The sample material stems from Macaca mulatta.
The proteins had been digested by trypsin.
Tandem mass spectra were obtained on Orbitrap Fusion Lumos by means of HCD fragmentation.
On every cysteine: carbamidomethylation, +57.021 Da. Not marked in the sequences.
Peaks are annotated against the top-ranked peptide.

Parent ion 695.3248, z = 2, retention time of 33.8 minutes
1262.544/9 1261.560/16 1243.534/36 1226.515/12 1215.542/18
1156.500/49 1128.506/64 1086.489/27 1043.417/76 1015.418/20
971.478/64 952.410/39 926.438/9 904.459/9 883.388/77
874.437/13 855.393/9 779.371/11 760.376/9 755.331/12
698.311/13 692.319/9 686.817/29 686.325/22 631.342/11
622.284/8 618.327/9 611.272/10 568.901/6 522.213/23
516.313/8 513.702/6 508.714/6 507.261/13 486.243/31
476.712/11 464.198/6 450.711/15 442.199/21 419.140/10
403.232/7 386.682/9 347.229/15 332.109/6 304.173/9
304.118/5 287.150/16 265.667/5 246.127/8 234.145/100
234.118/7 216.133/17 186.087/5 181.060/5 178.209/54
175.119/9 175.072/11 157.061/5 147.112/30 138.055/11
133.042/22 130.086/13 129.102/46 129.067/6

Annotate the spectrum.
129.10 is y1-18 | 130.09 is y1-17 | 133.04 is imm(C(cam)) | 147.11 is y1 | 186.09 is internal GQ | 216.13 is y2-18 | 234.15 is y2 | 287.15 is b2-17 | 304.17 is b2 | 347.23 is y3 | 442.20 is b7^2+ | 507.26 is y4 | 513.70 is b8-17^2+ | 522.21 is b8^2+ | 611.27 is b4 | 686.33 is parent-18^2+ | 686.82 is parent-17^2+ | 698.31 is b5 | 755.33 is b6 | 779.37 is y7 | 855.39 is a7 | 883.39 is b7 | 926.44 is y8 | 1015.42 is a8 | 1043.42 is b8 | 1128.51 is a9 | 1156.50 is b9 | 1215.54 is a10 | 1226.52 is b10-17 | 1243.53 is b10

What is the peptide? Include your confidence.
- FRCFSGQCISK - 99%

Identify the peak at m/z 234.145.
m/z 234.145 represents y2, namely the last 2 residues (SK), charge 1+.